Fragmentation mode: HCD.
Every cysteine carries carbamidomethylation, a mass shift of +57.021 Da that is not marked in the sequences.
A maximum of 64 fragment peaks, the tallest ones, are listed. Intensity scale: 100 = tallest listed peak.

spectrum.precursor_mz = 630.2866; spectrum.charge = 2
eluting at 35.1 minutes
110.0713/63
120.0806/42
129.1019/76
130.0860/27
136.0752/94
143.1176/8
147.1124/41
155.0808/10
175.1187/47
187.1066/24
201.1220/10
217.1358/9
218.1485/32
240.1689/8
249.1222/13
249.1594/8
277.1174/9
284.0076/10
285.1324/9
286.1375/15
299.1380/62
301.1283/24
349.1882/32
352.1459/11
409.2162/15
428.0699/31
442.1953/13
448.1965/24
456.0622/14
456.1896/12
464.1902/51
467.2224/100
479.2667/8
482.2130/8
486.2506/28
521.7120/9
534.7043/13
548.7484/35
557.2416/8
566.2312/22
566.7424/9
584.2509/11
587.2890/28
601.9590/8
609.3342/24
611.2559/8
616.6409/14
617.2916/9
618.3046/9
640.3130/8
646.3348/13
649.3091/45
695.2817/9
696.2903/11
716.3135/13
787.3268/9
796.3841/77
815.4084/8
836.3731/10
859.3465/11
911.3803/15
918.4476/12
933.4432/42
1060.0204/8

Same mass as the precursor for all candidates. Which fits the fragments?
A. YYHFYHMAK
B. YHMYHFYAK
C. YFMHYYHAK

A, that is, YYHFYHMAK. Totals of matched b and y ions: 15 for A, 6 for B and 5 for C.

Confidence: 0.99
Fragment annotation: y7++ at 467.2224, immonium Y at 136.0752, y6+ at 796.3841, y1-H2O+ at 129.1019, immonium H at 110.0713, a2+ at 299.1380, b3+ at 464.1902, y5+ at 649.3091, y7+ at 933.4432, immonium F at 120.0806, y1+ at 147.1124, y8++ at 548.7484, y2+ at 218.1485, y3+ at 349.1882, y4+ at 486.2506, y1-NH3+ at 130.0860, internal YH at 301.1283, internal YHF at 448.1965, b6+ at 911.3803, b6++ at 456.1896, y2-NH3+ at 201.1220, b7++ at 521.7120, internal HF at 285.1324, b4+ at 611.2559, b8++ at 557.2416